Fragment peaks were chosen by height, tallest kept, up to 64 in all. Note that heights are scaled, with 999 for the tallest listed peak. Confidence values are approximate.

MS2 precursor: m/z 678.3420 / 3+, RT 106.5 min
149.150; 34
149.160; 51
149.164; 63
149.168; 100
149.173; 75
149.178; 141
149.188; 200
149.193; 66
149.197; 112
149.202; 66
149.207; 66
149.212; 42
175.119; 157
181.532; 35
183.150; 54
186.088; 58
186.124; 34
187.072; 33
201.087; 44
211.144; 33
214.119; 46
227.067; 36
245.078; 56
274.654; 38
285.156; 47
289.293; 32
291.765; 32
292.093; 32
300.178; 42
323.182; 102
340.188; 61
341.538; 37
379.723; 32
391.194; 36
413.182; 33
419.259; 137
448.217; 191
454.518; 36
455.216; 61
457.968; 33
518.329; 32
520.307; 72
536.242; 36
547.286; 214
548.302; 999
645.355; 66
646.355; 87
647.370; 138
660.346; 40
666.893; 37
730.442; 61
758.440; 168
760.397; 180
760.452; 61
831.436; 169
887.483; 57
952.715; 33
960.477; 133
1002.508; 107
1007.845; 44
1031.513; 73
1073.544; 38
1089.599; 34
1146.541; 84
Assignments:
175.119  y1
183.150  internal-PL-CO
186.088  internal-AN
186.124  internal-NV-CO
187.072  internal-DA
201.087  internal-AE
211.144  internal-PL
214.119  internal-NV
227.067  internal-ED-H2O
245.078  internal-ED
285.156  internal-ANV
340.188  internal-EPL
391.194  y3
419.259  b1
448.217  y4
455.216  internal-PLED
520.307  a2
547.286  y5
548.302  b2
645.355  b3
646.355  y6
730.442  a4
758.440  b4
760.397  y7
831.436  y8
887.483  b5
960.477  y9
1002.508  b6
1031.513  y10
1073.544  b7
1146.541  y11
Best match: [TMTpro]-NEPLEDAEANVVGSER (99%)
Modifications: a TMTpro tag on the N-terminus | Molecular formula: C78[13C]7H138N22[15N]2O33 | Calculated mass: 2032.0034 Da | Precursor mass error: +0.4 ppm | From protein: Neurabin-1 (Ppp1r9a, H3BJD6) | Residues: 342-357 | Order not fixed by the main ion series: S14-E15

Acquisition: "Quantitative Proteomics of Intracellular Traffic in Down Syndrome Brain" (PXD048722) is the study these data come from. Species of origin: Mus musculus. Conditions of this sample: strain: Ts65Dn x B6C3F1 offspring; material: cerebral cortex synaptic fraction; extract: Triton-insoluble synaptic fraction. The peptides result from digestion with trypsin. Tandem mass spectra were obtained on Orbitrap Fusion.